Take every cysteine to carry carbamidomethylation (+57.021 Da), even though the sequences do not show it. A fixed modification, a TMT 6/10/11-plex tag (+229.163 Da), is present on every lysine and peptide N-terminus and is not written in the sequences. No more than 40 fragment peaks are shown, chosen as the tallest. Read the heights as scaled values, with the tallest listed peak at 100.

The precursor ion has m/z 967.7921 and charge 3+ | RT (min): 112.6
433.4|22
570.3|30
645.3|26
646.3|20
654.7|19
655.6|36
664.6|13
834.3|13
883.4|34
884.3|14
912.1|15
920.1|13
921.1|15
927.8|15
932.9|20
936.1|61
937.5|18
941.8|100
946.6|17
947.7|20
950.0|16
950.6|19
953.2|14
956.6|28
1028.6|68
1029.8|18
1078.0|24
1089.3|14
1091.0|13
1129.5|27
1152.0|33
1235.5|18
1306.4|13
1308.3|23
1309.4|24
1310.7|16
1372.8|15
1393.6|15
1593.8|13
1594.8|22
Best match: N[+0.9840]WDAGFGLSGASSNPCSETYHGK
Confidence in the match: 10%
Lower-ranked matches: NWDAGFGLSGASSNPCSETYHGK picked at isotope +1 - 10%; NWDAGFGLSGASSN[+0.9840]PCSETYHGK - 5%; anything else - 75%
Neutral mass: 2900.354 Da
Peak identities under the best match:
m/z 433.4: y2+
m/z 570.3: y3+
m/z 834.3: y5+ or y13++
m/z 1235.5: b10+
m/z 1306.4: b11+
m/z 1393.6: b12+
m/z 1594.8: b14+

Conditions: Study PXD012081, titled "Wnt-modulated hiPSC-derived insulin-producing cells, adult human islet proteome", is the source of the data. This sample is of Homo sapiens origin. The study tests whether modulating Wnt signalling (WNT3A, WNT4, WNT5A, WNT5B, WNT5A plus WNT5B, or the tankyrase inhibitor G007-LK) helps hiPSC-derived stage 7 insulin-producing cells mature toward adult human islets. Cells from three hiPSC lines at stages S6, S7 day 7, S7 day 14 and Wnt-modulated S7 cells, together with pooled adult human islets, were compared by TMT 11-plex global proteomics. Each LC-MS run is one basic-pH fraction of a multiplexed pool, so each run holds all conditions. Recorded for this sample: run type: fraction series; material: hiPSC-derived pancreatic endocrine cells and adult pancreatic islets (mixed in TMT pool); extract: basic pH reversed-phase peptide fraction. Peptides were generated by digestion with trypsin. Note that the data were acquired on Orbitrap Fusion with CID fragmentation. Fragment masses are of low resolution, good to about 0.5 m/z.